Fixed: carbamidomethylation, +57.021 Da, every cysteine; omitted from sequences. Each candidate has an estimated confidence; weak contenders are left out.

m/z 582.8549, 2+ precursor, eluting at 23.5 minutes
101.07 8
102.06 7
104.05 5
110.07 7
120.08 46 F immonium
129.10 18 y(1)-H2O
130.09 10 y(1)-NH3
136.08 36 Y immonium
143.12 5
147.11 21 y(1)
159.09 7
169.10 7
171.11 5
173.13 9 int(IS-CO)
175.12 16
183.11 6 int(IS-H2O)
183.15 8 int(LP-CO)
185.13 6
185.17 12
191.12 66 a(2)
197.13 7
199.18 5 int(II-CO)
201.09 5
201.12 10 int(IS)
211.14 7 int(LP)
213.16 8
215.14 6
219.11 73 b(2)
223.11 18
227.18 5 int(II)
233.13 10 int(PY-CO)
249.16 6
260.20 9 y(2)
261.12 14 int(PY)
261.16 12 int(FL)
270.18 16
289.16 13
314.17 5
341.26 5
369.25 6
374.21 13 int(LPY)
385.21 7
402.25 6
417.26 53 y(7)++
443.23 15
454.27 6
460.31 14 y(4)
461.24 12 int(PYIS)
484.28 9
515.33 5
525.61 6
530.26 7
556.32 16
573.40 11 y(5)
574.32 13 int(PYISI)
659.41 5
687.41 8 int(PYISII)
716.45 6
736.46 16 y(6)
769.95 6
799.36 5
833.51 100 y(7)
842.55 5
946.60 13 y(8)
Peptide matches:
#1 AFLPYISIIK (99%)
Modifications: none
Formula: C59H93N11O13
Calculated monoisotopic mass: 1163.6954 Da
Bond coverage: 7 of 9
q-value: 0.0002
From protein: Histidine kinase (VC_1851, Q9KQZ6)
Protein positions: 126-135
Species: Vibrio cholerae
Residues the ladder does not order: A1-F2, S7-I8

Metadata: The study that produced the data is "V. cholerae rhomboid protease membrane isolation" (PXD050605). Biological source: Vibrio cholerae O1 biovar El Tor str. N16961. Cells lysed by French Press, membranes pelleted by ultracentrifugation, SDS-PAGE gel cut into 10 bands, in-gel trypsin digestion, nanoLC-MS/MS on Orbitrap Fusion Lumos, data-dependent acquisition. Conditions of this sample: strain: N16961; material: membrane fraction; fraction: gel band 10. Protein digestion was performed with trypsin. Instrument = Orbitrap Fusion Lumos.